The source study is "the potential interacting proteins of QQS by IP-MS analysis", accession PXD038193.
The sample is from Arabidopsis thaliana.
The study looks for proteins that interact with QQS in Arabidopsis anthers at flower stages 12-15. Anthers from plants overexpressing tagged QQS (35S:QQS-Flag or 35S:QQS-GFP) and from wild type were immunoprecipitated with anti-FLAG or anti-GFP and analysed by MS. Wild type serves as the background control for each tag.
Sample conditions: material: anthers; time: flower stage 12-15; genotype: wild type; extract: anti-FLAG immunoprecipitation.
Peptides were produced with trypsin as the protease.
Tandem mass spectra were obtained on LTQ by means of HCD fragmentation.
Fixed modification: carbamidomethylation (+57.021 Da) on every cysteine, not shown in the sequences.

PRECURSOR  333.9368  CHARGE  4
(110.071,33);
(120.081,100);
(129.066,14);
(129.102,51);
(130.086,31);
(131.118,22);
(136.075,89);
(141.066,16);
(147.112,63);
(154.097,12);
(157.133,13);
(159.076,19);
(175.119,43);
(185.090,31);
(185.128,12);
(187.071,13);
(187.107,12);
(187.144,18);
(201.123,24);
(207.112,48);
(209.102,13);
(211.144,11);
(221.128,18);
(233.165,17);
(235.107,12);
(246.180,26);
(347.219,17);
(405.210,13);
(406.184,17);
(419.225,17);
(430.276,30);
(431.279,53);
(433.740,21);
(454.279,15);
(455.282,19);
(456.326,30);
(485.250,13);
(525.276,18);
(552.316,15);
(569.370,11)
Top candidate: SPAKPDVLPSGHK
Est. probability: 90%
Mods: none
Elemental formula: C59H97N17O18
Monoisotopic mass: 1331.7197 Da
Error: -1.2 ppm
Explained intensity: 22%
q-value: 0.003
Precursor neutral mass: 1331.718 Da
Stretches of unproven order: S1-P2, A3-L8, P9-H12
Fragment annotation:
(110.071,33) [Imm-H];
(120.081,100) [none];
(129.066,14) [none];
(129.102,51) [y1-H2O];
(130.086,31) [y1-NH3];
(131.118,22) [none];
(136.075,89) [none];
(141.066,16) [none];
(147.112,63) [y1];
(154.097,12) [none];
(157.133,13) [none];
(159.076,19) [none];
(175.119,43) [none];
(185.090,31) [b2];
(185.128,12) [none];
(187.071,13) [none];
(187.107,12) [none];
(187.144,18) [none];
(201.123,24) [none];
(207.112,48) [none];
(209.102,13) [none];
(211.144,11) [none];
(221.128,18) [none];
(233.165,17) [none];
(235.107,12) [none];
(246.180,26) [none];
(347.219,17) [none];
(405.210,13) [none];
(406.184,17) [none];
(419.225,17) [none];
(430.276,30) [none];
(431.279,53) [none];
(433.740,21) [none];
(454.279,15) [none];
(455.282,19) [none];
(456.326,30) [none];
(485.250,13) [none];
(525.276,18) [y5];
(552.316,15) [none];
(569.370,11) [none]